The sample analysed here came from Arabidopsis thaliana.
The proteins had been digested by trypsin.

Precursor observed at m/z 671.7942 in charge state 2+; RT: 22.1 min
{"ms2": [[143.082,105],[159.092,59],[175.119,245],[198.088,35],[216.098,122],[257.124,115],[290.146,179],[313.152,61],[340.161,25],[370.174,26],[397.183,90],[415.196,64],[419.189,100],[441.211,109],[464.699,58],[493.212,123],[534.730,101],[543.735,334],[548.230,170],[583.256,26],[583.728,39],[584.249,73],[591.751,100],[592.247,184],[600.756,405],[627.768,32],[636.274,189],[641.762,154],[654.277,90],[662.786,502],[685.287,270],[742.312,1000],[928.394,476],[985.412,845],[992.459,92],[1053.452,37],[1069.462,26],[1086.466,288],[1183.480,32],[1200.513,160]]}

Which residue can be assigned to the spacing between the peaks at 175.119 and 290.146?
The distance between the peaks is 115.027, which fits the residue mass of aspartate (D), 115.027.

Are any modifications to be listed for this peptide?
No.

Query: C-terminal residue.
Arginine, i.e. R.

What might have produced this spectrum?
AANTGWGHEEDR
P(correct): 0.99

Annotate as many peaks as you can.
742.312 (y6) | 985.412 (y8) | 662.786 (precursor-H2O^2) | 928.394 (y7) | 600.756 (y10^2) | 543.735 (y9^2) | 1086.466 (y9) | 685.287 (y5) | 175.119 (y1) | 636.274 (y11^2) | 592.247 (y10-NH3^2) | 290.146 (y2) | 548.230 (y4) | 1200.513 (y10) | 493.212 (y8^2) | 216.098 (int(NT)) | 257.124 (b3) | 143.082 (b2) | 534.730 (y9-H2O^2) | 591.751 (y10-H2O^2) | 419.189 (y3) | 397.183 (b5-H2O) | 584.249 (b6-NH3) | 415.196 (b5) | 159.092 (imm(W)) | 464.699 (y7^2) | 1053.452 (b10) | 198.088 (int(NT-H2O)) | 627.768 (y11-NH3^2) | 1183.480 (y10-NH3) | 583.256 (b6-H2O) | 340.161 (b4-H2O)

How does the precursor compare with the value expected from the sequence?
The mass error is +3.0 ppm, as the calculated m/z is 671.7922.

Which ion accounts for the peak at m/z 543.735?
The peak at m/z 543.735 belongs to y9^2, i.e. the last 9 residues (TGWGHEEDR), charge 2+.

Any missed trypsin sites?
Missed sites: 0.

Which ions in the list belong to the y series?
y1, y2, y3, y4, y5, y6, y7, y8, y9, y10 and y11.